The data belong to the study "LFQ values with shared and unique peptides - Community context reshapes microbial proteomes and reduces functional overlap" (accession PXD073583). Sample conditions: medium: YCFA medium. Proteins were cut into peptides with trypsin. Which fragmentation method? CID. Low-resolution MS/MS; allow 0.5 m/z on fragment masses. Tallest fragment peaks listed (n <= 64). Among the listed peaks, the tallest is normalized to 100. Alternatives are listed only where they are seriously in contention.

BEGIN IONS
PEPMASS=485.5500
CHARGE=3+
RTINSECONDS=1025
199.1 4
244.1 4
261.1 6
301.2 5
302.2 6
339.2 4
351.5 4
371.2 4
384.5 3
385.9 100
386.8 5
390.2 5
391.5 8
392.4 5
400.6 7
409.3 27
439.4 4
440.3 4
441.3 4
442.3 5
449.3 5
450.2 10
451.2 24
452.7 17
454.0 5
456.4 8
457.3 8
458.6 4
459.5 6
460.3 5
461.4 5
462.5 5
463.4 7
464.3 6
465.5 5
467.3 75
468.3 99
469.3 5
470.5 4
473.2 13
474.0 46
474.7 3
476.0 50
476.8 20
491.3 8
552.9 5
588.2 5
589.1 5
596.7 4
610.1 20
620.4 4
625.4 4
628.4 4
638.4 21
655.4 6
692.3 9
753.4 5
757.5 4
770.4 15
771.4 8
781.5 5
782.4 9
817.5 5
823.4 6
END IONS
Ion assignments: 261.1 (y2); 390.2 (y3); 491.3 (y4); 638.4 (y5); 753.4 (y6); 588.2 (b5); 817.5 (b7); 409.3 (b7^2); 473.2 (y4-H2O); 457.3 (b4-NH3); 474.0 (b4 or b8-H2O^2)
Call: TKEDNNDFTENK
Confidence: 99%
Mods: none | Molecular formula: C59H91N17O26 | Calculated mass: 1453.6321 Da | Backbone bonds with an ion: 6 of 11 | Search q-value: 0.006 | Source protein: Beta-carotene 15,15'-monooxygenase (SAMN02745229_01720, A0A1M5YU18) | Observed mass: 1453.628 Da | Residues the ladder does not order: T1-N5, N11-K12